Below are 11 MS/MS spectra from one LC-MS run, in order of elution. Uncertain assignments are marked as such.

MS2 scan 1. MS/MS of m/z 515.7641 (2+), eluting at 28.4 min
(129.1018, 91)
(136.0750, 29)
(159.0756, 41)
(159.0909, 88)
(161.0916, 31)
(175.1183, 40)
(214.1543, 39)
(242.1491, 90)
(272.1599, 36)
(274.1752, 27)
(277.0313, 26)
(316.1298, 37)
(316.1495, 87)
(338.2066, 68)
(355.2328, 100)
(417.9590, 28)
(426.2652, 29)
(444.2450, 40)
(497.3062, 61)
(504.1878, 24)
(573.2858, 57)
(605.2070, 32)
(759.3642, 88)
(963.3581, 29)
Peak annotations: y3 316.1495 | y4 444.2450 | y5 573.2858 | y6 759.3642 | b2 159.0756 | b3 272.1599 | imm. W 159.0909
Peptide: TGLWEKPAE
Estimated confidence: 95%
Calculated mass: 1029.5131 Da
Intensity explained: 36%
Measured neutral mass: 1029.514 Da

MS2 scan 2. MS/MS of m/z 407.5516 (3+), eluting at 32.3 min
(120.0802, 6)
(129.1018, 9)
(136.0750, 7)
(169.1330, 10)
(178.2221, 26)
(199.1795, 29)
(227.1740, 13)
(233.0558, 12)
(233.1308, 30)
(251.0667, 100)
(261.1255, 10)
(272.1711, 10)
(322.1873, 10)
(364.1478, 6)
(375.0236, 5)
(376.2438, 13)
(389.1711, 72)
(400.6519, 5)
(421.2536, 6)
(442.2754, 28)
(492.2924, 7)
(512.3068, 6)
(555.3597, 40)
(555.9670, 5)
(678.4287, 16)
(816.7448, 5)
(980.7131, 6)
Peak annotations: y2 322.1873 | y3 421.2536 | y4 492.2924 | imm. F 120.0802
Peptide: WKVGEEAVFR
Estimated confidence: 75%
Measured neutral mass: 1219.633 Da

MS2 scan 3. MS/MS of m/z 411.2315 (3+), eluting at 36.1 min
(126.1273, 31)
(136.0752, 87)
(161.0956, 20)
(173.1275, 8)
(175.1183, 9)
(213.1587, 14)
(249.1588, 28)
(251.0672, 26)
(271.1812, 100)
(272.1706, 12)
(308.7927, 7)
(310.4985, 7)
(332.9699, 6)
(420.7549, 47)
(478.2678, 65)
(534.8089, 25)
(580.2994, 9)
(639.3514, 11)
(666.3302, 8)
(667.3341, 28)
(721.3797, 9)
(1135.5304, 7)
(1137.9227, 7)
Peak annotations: y1 175.1183 | y2 272.1706 | y4++ 271.1812 | y7++ 420.7549 | y8++ 478.2678 | y9++ 534.8089 | y5-NH3 639.3514 | a2 249.1588 | imm. Y 136.0752
Peptide: YLDALDIRPR
Estimated confidence: 99%
Calculated mass: 1230.6721 Da
Intensity explained: 68%
Measured neutral mass: 1230.673 Da

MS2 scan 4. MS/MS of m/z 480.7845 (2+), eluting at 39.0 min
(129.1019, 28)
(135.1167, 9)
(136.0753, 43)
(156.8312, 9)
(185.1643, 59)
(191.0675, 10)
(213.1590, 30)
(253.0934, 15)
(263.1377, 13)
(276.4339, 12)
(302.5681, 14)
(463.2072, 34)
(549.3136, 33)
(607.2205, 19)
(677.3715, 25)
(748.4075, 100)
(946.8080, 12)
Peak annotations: y5 549.3136 | y7 677.3715 | y8 748.4075 | b2 213.1590 | a2 185.1643
Peptide: LVAGAFGLGR
Estimated confidence: 85%
Calculated mass: 959.5553 Da
Intensity explained: 53%
Measured neutral mass: 959.554 Da

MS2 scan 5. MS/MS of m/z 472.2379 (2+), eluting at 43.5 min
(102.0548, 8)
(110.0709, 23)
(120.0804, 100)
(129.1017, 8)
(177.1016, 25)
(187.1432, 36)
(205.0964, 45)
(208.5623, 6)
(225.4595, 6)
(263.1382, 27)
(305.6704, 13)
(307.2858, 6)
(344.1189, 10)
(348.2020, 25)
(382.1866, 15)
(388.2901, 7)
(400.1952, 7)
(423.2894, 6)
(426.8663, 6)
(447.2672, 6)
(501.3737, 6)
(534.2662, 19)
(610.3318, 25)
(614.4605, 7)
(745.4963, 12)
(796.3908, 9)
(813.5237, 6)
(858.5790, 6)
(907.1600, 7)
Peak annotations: -
Peptide: no confident match
Measured neutral mass: 942.461 Da

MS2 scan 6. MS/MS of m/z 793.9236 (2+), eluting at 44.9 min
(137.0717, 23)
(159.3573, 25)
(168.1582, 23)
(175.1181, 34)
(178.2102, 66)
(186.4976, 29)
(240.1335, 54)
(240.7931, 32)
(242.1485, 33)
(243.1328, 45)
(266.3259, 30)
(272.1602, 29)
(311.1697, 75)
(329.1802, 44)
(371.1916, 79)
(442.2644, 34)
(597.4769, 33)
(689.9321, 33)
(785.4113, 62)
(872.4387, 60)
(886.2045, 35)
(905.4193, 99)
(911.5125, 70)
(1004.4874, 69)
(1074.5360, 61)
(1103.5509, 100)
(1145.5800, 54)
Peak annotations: y1 175.1181 | y7 785.4113 | y8 872.4387 | y10 1074.5360 | y11 1145.5800 | b4 329.1802 | b5 442.2644 | b3-H2O 240.1335 | b4-H2O 311.1697 | int(LSA) 272.1602
Peptide: GLSAIATTSPADIVDR
Estimated confidence: 90%
Calculated mass: 1585.8312 Da
Intensity explained: 38%
Measured neutral mass: 1585.833 Da
Another precursor seems to contribute: LGAEIVVSDIDEAGAK, charge 2, m/z 793.91; its peaks: b3 242.1485 | b4 371.1916 | y9 905.4193 | y10 1004.4874 | y11 1103.5509

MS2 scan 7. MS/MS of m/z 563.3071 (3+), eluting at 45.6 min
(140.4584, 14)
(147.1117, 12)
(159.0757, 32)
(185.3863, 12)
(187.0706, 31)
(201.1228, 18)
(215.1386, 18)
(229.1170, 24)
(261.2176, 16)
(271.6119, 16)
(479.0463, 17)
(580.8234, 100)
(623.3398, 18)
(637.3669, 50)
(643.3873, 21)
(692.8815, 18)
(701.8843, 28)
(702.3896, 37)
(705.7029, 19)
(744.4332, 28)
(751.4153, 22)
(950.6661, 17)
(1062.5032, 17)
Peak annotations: y1 147.1117 | y9++ 580.8234 | y10++ 637.3669 | y11++ 701.8843 | y12++ 751.4153 | b2 187.0706 | y11-H2O++ 692.8815 | a2 159.0757 | int(VE-CO) 201.1228 | int(VE) 229.1170 | y11++ M+1 702.3896
Peptide: DAVELPFLHKDLYK
Estimated confidence: 90%
Calculated mass: 1686.8981 Da
Intensity explained: 64%
Measured neutral mass: 1686.899 Da

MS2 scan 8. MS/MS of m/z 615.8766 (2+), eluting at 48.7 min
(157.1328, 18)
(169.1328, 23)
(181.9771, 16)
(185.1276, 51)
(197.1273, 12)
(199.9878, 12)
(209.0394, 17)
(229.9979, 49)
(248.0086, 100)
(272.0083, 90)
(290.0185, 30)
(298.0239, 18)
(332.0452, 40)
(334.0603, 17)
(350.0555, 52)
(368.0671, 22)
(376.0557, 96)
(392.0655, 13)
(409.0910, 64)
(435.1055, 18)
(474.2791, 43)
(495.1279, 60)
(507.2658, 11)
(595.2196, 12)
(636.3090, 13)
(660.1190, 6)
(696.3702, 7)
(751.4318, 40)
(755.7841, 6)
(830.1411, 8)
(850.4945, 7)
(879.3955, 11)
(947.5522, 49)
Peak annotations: y7 751.4318 | y8 850.4945 | y9 947.5522 | y9++ 474.2791 | b2 185.1276 | a2 157.1328
Peptide: ALVPVSTVVFAK
Estimated confidence: 85%
Calculated mass: 1229.7384 Da
Intensity explained: 20%
Measured neutral mass: 1229.739 Da

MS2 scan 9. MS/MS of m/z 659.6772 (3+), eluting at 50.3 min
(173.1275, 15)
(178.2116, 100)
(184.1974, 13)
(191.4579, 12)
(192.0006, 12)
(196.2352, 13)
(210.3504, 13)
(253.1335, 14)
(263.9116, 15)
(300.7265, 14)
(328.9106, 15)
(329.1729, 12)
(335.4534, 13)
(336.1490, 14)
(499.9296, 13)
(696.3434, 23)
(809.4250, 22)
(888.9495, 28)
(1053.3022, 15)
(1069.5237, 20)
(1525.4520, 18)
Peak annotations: y5 696.3434 | y6 809.4250 | y16++ 888.9495 | b11 1069.5237 | a2 173.1275
Peptide: TVDGRDPISGAVLWTYAR
Estimated confidence: 60%
Measured neutral mass: 1976.010 Da

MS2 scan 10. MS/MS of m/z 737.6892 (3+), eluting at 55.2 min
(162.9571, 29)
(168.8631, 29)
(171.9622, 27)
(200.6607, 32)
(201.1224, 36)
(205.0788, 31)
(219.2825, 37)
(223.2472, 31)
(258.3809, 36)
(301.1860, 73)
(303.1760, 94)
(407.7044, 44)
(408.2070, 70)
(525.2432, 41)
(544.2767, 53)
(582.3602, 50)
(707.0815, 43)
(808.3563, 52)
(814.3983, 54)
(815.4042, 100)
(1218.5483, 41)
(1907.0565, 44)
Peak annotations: -
Peptide: unassigned
Measured neutral mass: 2210.046 Da

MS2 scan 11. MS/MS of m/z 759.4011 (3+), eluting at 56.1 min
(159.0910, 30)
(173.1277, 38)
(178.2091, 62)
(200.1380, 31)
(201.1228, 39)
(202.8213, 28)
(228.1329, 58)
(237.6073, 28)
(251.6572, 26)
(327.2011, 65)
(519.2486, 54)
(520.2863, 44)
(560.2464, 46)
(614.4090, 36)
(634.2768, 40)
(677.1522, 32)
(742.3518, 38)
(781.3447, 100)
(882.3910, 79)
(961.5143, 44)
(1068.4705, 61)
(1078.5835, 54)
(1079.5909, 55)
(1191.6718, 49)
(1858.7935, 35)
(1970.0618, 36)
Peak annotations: y5 519.2486 | y6 634.2768 | y7 781.3447 | y8 882.3910 | y9 1068.4705 | imm. W 159.0910
Peptide: LKALPVTSEVGLWTFDGTEGR
Estimated confidence: 90%
Calculated mass: 2275.1848 Da
Intensity explained: 30%
Measured neutral mass: 2275.181 Da
Another precursor seems to contribute: NLVLGTSVLTPTFR, charge 2, m/z 759.44; its peaks: b2 228.1329 | b3 327.2011 | y4 520.2863 | y10 1078.5835 | y11 1191.6718

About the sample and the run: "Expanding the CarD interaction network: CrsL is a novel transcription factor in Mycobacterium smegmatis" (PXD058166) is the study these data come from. The sample originates from Mycolicibacterium smegmatis. Recorded for this sample: material: cells; genotype: wild type (untagged); time: stationary phase (24 h); medium: Middlebrook 7H9 with 0.2% glycerol and 0.05% Tween 80; extract: anti-FLAG immunoprecipitation eluate. Digest: trypsin. The peptide ions were fragmented by HCD; the mass spectrometer was Orbitrap Fusion Lumos.